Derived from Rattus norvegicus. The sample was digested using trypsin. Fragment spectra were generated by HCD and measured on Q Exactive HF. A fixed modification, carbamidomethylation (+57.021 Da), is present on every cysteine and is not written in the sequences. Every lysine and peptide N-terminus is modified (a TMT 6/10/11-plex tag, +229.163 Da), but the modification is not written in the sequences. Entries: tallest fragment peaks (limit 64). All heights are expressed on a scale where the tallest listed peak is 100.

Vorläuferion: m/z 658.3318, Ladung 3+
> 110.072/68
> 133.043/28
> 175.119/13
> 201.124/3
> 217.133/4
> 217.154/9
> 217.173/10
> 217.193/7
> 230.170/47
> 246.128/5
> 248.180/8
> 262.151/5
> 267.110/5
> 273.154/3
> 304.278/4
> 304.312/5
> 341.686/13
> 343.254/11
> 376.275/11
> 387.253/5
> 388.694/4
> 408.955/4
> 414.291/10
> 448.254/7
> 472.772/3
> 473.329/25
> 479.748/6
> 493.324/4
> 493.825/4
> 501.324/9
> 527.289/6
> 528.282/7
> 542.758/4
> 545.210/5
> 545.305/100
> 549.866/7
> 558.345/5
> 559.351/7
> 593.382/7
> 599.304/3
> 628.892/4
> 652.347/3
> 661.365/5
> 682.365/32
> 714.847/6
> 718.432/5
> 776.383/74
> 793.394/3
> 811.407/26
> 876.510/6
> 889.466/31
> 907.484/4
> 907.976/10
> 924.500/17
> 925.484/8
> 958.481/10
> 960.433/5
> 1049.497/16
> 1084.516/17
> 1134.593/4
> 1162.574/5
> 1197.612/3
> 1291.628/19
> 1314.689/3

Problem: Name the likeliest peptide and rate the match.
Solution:
- LASCDICLEHPSVSR	0.99

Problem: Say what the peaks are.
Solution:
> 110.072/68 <immonium H>
> 133.043/28 <immonium C(cam)>
> 175.119/13 <y1>
> 201.124/3 <unknown>
> 217.133/4 <unknown>
> 217.154/9 <unknown>
> 217.173/10 <unknown>
> 217.193/7 <unknown>
> 230.170/47 <cleaved tag>
> 246.128/5 <unknown>
> 248.180/8 <unknown>
> 262.151/5 <y2>
> 267.110/5 <int(EH)>
> 273.154/3 <y5^2+>
> 304.278/4 <unknown>
> 304.312/5 <unknown>
> 341.686/13 <y6^2+>
> 343.254/11 <b1>
> 376.275/11 <unknown>
> 387.253/5 <unknown>
> 388.694/4 <unknown>
> 408.955/4 <unknown>
> 414.291/10 <b2>
> 448.254/7 <y4>
> 472.772/3 <unknown>
> 473.329/25 <a3>
> 479.748/6 <unknown>
> 493.324/4 <unknown>
> 493.825/4 <unknown>
> 501.324/9 <b3>
> 527.289/6 <y5-H2O>
> 528.282/7 <y5-NH3>
> 542.758/4 <y9^2+>
> 545.210/5 <unknown>
> 545.305/100 <y5>
> 549.866/7 <unknown>
> 558.345/5 <unknown>
> 559.351/7 <unknown>
> 593.382/7 <unknown>
> 599.304/3 <y10^2+>
> 628.892/4 <unknown>
> 652.347/3 <unknown>
> 661.365/5 <b4>
> 682.365/32 <y6>
> 714.847/6 <b10^2+>
> 718.432/5 <unknown>
> 776.383/74 <b5>
> 793.394/3 <y7-H2O>
> 811.407/26 <y7>
> 876.510/6 <unknown>
> 889.466/31 <b6>
> 907.484/4 <unknown>
> 907.976/10 <unknown>
> 924.500/17 <y8>
> 925.484/8 <unknown>
> 958.481/10 <unknown>
> 960.433/5 <unknown>
> 1049.497/16 <b7>
> 1084.516/17 <y9>
> 1134.593/4 <a8>
> 1162.574/5 <b8>
> 1197.612/3 <y10>
> 1291.628/19 <b9>
> 1314.689/3 <unknown>